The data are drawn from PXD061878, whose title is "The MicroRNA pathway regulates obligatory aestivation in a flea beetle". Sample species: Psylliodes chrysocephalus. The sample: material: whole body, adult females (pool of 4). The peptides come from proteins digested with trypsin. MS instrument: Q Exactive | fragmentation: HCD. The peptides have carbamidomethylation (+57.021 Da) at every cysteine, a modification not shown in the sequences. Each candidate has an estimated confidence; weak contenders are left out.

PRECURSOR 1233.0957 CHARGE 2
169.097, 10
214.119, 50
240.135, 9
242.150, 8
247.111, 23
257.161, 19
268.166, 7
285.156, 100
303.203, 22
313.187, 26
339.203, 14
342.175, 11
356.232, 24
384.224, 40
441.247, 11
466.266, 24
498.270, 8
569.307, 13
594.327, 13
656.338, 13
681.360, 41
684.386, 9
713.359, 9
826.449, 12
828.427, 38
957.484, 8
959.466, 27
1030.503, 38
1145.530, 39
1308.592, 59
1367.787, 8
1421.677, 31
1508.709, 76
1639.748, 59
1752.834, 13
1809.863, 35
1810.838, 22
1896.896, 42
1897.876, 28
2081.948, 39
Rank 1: AAAAVGQSGLMSLYDAMFSQYGVK (very high, 99%)
Molecular formula: C109H169N27O34S2 | Precursor error: +0.1 ppm | Bonds covered: 19 of 23 | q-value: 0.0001 | Protein's organism: Psylliodes chrysocephalus | Order taken from the database: G22-K24
Annotation: {"214.119": "b3", "242.150": "int. AAV", "257.161": "a4", "285.156": "b4", "303.203": "y3", "313.187": "int. AAAV", "356.232": "a5", "384.224": "b5", "441.247": "b6", "466.266": "y4", "569.307": "b7", "594.327": "y5", "656.338": "b8", "681.360": "y6", "713.359": "b9", "826.449": "b10", "828.427": "y7", "957.484": "b11", "959.466": "y8", "1030.503": "y9", "1145.530": "y10", "1308.592": "y11", "1421.677": "y12", "1508.709": "y13", "1639.748": "y14", "1752.834": "y15", "1809.863": "y16", "1896.896": "y17", "2081.948": "y19"}